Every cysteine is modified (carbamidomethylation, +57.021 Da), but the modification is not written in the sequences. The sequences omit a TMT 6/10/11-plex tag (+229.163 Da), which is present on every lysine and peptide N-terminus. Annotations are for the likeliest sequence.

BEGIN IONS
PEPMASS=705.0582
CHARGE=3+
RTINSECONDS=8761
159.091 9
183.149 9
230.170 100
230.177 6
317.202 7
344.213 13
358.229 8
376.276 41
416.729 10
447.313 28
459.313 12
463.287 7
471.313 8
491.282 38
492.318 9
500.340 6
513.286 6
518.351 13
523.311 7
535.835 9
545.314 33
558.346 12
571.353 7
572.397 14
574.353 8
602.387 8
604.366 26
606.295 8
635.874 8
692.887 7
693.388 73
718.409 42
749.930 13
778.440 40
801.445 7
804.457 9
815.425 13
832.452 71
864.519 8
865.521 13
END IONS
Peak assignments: 230.170 is tag ion | 832.452 is b5 | 718.409 is b4 | 376.276 is y1 | 491.282 is b2 | 447.313 is y2 | 604.366 is b3 | 518.351 is y3 | 815.425 is b5-17 | 344.213 is b1 | 159.091 is imm(W) | 804.457 is a5 | 463.287 is a2 | 801.445 is y5 | 500.340 is y3-18
Rank 1: NFINNPLAQAD[-18.0106]WAAK (high)
Elemental formula: C92[13C]8H151N23[15N]2O25
Calculated monoisotopic mass: 2112.1522 Da
Precursor mass error: +0.3 ppm
Intensity explained: 55%
Observed mass: 2112.153 Da

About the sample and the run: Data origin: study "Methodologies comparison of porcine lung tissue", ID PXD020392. The biological source of the sample is Sus scrofa domesticus. Sample details: material: lung tissue; tmt mix: control and hydrogen sulfide inhalation lung samples; fraction: fraction 4. The proteins had been digested by trypsin. The instrument was Orbitrap Fusion Lumos, and the fragmentation method was HCD.